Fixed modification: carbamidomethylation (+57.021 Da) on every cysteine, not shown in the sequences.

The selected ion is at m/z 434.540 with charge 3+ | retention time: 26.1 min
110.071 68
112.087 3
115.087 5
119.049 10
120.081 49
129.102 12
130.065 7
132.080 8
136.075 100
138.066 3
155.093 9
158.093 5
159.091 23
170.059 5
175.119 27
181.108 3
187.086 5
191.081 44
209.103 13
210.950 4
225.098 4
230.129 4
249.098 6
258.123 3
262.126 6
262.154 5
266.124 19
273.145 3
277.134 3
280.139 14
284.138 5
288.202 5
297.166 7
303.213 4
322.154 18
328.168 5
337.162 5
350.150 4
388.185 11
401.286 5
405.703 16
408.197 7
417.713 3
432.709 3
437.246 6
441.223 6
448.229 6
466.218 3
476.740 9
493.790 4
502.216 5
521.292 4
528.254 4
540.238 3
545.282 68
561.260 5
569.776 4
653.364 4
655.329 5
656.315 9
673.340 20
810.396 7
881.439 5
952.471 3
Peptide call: YWAAHQPWSR (high, 90%)
Modified residues: none; Formula: C62H80N18O14; Monoisotopic mass: 1300.6101 Da; Backbone bonds with an ion: 8 of 9; Source protein: Bone marrow proteoglycan (PRG2, P13727); Order taken from the database: W8-S9
Identified fragments:
110.071 68 H immonium
112.087 3 R-NH3 immonium
115.087 5 ?
119.049 10 ?
120.081 49 ?
129.102 12 ?
130.065 7 ?
132.080 8 ?
136.075 100 Y immonium
138.066 3 ?
155.093 9 ?
158.093 5 y1-NH3
159.091 23 W immonium
170.059 5 ?
175.119 27 y1
181.108 3 internal AH-CO
187.086 5 ?
191.081 44 ?
209.103 13 internal AH
210.950 4 ?
225.098 4 ?
230.129 4 internal WA-CO
249.098 6 ?
258.123 3 internal WA
262.126 6 ?
262.154 5 ?
266.124 19 internal HQ
273.145 3 y4++
277.134 3 ?
280.139 14 internal AAH
284.138 5 internal PW
288.202 5 ?
297.166 7 ?
303.213 4 ?
322.154 18 a2
328.168 5 y5-H2O++
337.162 5 internal AHQ
350.150 4 b2
388.185 11 ?
401.286 5 ?
405.703 16 y6++
408.197 7 internal AAHQ
417.713 3 ?
432.709 3 y7-NH3++
437.246 6 ?
441.223 6 y7++
448.229 6 y3
466.218 3 internal WAAH
476.740 9 y8++
493.790 4 ?
502.216 5 ?
521.292 4 ?
528.254 4 y4-NH3
540.238 3 ?
545.282 68 y4
561.260 5 y9-NH3++
569.776 4 y9++
653.364 4 ?
655.329 5 y5-H2O
656.315 9 y5-NH3
673.340 20 y5
810.396 7 y6
881.439 5 y7
952.471 3 y8

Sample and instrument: The specimen is from Homo sapiens. Sample details: material: urine; clinical group: healthy; extract: protein fraction (ultrafiltration retentate, digested); fraction: fraction 7-9; method: LC-MS/MS, Q Exactive. Fragmentation was carried out by HCD.